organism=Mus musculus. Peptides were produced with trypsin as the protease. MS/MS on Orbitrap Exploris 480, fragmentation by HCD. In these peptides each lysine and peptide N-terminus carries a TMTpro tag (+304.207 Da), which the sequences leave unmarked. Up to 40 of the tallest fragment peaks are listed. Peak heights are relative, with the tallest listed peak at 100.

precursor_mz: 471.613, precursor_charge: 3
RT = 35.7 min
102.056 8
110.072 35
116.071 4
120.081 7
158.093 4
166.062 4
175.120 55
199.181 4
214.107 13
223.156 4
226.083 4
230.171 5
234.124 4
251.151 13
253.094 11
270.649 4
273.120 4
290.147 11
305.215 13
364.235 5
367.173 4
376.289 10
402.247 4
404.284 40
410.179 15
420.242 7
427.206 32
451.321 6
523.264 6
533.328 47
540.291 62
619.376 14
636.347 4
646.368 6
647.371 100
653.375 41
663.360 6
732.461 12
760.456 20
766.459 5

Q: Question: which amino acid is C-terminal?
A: Arginine, written R.

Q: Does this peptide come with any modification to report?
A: Negative.

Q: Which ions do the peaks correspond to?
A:
| m/z | ion |
|---|---|
| 175.120 | y1 |
| 290.147 | y2 |
| 427.206 | y3 |
| 214.107 | y3++ |
| 540.291 | y4 |
| 270.649 | y4++ |
| 653.375 | y5 |
| 766.459 | y6 |
| 404.284 | b1 |
| 533.328 | b2 |
| 647.371 | b3 |
| 760.456 | b4 |
| 158.093 | y1-NH3 |
| 273.120 | y2-NH3 |
| 410.179 | y3-NH3 |
| 523.264 | y4-NH3 |
| 636.347 | y5-NH3 |
| 376.289 | a1 |
| 619.376 | a3 |
| 732.461 | a4 |
| 223.156 | internal LH-CO |
| 251.151 | internal LH |
| 253.094 | internal HD |
| 364.235 | internal LLH |
| 102.056 | imm(E) |
| 110.072 | imm(H) |
| 305.215 | tag ion |

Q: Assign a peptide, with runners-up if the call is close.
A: VENILLHDR
Conf.: 99%

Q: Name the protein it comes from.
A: AP2-associated protein kinase 1 (Aak1, Q3UHJ0), residues 179 to 187.